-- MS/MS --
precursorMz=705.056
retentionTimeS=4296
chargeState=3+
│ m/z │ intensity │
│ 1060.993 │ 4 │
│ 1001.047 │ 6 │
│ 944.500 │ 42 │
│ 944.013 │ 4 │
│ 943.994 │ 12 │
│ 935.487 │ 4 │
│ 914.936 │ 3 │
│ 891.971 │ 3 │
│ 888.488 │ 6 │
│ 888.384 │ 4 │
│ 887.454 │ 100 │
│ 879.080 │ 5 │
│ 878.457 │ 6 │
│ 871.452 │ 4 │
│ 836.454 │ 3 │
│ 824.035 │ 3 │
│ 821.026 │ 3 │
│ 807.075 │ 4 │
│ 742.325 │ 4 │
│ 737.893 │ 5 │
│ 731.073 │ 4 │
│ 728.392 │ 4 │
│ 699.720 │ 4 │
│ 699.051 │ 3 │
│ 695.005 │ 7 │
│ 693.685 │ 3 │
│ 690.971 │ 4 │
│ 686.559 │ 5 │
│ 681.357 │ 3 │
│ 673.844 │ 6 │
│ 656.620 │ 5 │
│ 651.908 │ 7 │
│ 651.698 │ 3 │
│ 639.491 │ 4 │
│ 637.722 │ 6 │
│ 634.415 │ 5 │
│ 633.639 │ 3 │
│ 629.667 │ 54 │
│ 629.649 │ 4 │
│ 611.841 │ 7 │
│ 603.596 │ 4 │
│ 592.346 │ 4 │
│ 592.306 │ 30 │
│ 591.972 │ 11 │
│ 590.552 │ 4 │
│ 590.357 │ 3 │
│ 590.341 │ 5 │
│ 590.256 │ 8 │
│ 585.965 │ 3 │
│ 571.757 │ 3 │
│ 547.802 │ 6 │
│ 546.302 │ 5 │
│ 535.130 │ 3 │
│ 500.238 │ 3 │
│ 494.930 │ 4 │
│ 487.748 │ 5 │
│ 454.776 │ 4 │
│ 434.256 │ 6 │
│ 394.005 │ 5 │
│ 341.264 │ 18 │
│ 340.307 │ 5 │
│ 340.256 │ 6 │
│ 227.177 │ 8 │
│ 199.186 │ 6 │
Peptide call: LLLPDSLTTW[Trp->Kynurenin]EIHGVSLSK (speculative, 35%)
Observed mass: 2112.146 Da
Fragment ions: 887.454 = y16++, 629.667 = y17+++, 943.994 = y17++, 591.972 = y16+++, 227.177 = b2, 340.256 = b3, 434.256 = y4, 878.457 = y16-H2O++, 737.893 = y13++, 935.487 = y17-NH3++, 699.051 = p-H2O+++, 590.357 = y6, 681.357 = y12++

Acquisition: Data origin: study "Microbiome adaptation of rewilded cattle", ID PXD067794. Species: Bos taurus. Conditions of this sample: material: feces; setting: rewilded free-ranging herd, forest and coastal foraging; extract: microbial cell protein, in-gel tryptic digest. The proteins were cleaved with trypsin. These spectra were measured on timsTOF Pro.